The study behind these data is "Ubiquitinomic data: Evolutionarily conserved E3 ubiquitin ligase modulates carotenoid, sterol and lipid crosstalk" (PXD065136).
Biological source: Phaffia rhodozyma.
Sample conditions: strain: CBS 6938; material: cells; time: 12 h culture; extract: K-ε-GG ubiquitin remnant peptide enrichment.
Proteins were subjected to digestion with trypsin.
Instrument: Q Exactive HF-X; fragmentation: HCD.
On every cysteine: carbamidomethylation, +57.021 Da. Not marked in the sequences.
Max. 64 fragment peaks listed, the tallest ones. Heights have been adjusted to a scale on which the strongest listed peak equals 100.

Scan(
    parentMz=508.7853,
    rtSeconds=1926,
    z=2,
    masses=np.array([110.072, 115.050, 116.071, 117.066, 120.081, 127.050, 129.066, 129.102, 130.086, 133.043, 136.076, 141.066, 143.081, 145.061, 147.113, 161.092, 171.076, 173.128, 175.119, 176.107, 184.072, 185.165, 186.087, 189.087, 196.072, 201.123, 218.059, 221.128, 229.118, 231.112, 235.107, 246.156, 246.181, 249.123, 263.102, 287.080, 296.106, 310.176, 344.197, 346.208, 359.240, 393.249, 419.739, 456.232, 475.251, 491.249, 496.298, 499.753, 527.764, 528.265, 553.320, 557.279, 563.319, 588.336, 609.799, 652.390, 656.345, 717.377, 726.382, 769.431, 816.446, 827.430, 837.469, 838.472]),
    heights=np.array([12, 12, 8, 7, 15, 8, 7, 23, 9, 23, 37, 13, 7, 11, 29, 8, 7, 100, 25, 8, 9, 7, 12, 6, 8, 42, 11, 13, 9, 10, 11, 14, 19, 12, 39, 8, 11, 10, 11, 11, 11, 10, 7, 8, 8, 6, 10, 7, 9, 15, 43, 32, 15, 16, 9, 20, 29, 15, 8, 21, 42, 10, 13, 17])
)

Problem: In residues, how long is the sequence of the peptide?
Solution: It contains 9 residues.

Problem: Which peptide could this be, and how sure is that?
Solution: TVVEIEAQK, 0.99

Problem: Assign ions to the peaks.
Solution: 129.102 = y1-H2O, 130.086 = y1-NH3, 147.113 = y1, 173.128 = a2, 201.123 = b2, 346.208 = y3, 475.251 = y4, 588.336 = y5, 717.377 = y6, 816.446 = y7
Further peaks fit a co-eluting peptide: FTIVTSGHR (2+, m/z 509.28): 175.119 = y1, 249.123 = b2, 456.232 = y4, 557.279 = y5, 656.345 = y6, 769.431 = y7